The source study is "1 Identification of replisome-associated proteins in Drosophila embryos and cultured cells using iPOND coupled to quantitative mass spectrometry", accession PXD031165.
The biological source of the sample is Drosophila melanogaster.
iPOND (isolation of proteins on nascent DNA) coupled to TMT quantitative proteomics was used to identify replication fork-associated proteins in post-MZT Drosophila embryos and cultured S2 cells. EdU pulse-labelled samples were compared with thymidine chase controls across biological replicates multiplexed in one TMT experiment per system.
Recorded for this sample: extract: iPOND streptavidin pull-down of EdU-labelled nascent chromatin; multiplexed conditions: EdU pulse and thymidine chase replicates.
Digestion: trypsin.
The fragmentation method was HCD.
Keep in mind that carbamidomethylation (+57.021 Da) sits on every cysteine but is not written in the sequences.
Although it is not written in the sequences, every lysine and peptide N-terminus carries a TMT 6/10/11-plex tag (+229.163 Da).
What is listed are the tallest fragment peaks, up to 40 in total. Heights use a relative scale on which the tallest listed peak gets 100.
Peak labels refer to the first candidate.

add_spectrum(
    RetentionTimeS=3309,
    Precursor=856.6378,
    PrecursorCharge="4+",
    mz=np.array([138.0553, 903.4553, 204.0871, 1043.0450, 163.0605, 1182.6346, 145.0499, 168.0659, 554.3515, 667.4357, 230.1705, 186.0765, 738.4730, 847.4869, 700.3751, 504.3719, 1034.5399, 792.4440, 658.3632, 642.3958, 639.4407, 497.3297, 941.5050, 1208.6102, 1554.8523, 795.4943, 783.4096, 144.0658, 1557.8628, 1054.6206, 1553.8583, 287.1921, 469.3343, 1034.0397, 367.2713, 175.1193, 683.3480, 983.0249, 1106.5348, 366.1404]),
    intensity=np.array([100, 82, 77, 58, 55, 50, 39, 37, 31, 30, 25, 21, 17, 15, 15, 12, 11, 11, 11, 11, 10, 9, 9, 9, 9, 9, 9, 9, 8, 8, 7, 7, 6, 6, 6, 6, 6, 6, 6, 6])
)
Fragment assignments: y1 +R 175.1193 | y7 700.3751 | b1 +G 287.1921 | b3 +PI 497.3297 | b4 +G 554.3515 | b5 +L 667.4357 | b6 +A 738.4730 | b7 +G 795.4943 | b11 1182.6346 | y7-NH3 683.3480 | a3 469.3343 | a5 639.4407 | ox HexNAc fragment 138.0553 | ox HexNAc fragment 144.0658 | ox HexNAc-2H2O 168.0659 | ox HexNAc-H2O 186.0765 | ox HexNAc 204.0871 | ox HexHexNAc 366.1404 | Y0^2+ 941.5050 | Y1^2+ 1043.0450 | whole tag 230.1705
Ranking: {"GPIGLAGQSGDPGLN[Glycan:HexNAc2Hex7]GSR isolated at M+1": "very likely, 90%"}
PTMs: an N-glycan of composition HexNAc2Hex7 on N15; Molecular formula: C134[13C]4H229N26[15N]O72; Theoretical neutral mass: 3421.5192 Da; Precursor neutral mass: 3422.522 Da (M+1 peak); Order not shown by the fragments: P2-I3, Q8-D11, P12-S17